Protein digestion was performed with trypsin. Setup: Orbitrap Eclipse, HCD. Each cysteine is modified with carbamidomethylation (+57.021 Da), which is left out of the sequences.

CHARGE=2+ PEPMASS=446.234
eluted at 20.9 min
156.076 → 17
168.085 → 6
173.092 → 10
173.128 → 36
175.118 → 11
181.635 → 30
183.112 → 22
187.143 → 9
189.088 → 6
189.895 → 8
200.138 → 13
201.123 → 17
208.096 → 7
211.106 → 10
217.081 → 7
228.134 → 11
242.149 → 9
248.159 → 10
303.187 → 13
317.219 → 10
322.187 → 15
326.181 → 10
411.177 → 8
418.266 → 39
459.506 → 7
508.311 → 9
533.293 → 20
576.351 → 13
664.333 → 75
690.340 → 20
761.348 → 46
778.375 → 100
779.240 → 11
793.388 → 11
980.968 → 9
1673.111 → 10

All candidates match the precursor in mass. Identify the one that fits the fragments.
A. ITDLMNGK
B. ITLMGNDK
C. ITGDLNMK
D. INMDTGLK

(D)
The number of matched b and y ions is 1 for A, 1 for B, 1 for C and 6 for D.

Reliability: firm, 99%
What each peak is: {"317.219": "y3 +GLK", "418.266": "y4 +T", "533.293": "y5 +D", "664.333": "y6 +M", "778.375": "y7 +N", "228.134": "b2 +IN", "201.123": "y4-NH3^2", "761.348": "y7-NH3", "211.106": "b2-NH3", "200.138": "a2", "189.088": "int. DT-CO", "217.081": "int. DT"}